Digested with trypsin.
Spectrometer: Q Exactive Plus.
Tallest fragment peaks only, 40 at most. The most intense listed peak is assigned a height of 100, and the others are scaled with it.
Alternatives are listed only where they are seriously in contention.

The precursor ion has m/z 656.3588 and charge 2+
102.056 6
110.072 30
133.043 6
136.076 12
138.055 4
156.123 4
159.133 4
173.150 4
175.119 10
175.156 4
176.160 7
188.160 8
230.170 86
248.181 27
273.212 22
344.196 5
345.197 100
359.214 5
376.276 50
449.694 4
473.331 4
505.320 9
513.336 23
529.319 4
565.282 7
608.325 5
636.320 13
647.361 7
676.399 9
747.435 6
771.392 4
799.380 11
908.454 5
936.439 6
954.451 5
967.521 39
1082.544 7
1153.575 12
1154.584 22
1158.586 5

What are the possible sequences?
[TMT6plex]-N[Deamidated]GYAYHK[TMT6plex] (99%)

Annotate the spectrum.
H immonium at 110.07, Y immonium at 136.08, whole tag at 230.17, b1 at 345.20, y1 at 376.28, y2 at 513.34, b3 at 565.28, a4 at 608.33, b4 at 636.32, y3 at 676.40, y4 at 747.44, a5 at 771.39, b5 at 799.38, b6 at 936.44, y6 at 967.52

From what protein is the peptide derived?
Contactin-1 (CNTN1, A0A8I3Q752), residues 392 to 398; the same sequence is also encoded elsewhere (other genes: 3).